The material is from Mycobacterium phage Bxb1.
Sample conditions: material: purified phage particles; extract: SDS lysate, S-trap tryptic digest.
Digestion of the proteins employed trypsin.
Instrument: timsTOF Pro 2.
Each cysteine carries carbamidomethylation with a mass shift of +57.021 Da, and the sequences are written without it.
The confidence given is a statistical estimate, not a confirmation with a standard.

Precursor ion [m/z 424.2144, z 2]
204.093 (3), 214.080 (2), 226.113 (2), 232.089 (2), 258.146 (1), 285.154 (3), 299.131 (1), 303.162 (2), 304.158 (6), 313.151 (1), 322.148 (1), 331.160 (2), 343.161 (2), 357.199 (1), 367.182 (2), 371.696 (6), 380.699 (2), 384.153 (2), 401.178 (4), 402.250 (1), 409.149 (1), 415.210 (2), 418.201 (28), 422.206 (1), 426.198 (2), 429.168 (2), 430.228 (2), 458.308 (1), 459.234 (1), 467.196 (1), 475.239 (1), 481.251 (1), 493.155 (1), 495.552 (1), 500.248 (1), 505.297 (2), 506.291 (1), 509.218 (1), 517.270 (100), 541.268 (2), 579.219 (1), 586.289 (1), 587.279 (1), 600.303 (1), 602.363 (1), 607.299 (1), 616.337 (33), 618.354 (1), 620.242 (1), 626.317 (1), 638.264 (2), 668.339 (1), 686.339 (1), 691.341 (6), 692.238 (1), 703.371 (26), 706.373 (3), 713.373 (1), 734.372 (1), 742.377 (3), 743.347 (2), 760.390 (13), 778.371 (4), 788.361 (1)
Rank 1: SGSVVNER - 99%
Intensity explained: 78% | Bonds covered: 6 of 7 | Protein match: Major tail protein (19, Q9B0A2) | Protein's organism: Mycobacterium phage | Order not shown by the fragments: E7-R8
Annotation: y2 at 304.158 | y3 at 418.201 | y4 at 517.270 | y5 at 616.337 | y6 at 703.371 | y7 at 760.390 | y7++ at 380.699 | b3 at 232.089 | b4 at 331.160 | b5 at 430.228 | y3-NH3 at 401.178 | y4-NH3 at 500.248 | y6-NH3 at 686.339 | y7-H2O at 742.377 | y7-H2O++ at 371.696 | b3-H2O at 214.080 | b4-H2O at 313.151 | a3 at 204.093 | a4 at 303.162 | prec-H2O++ at 415.210 | int VNE at 343.161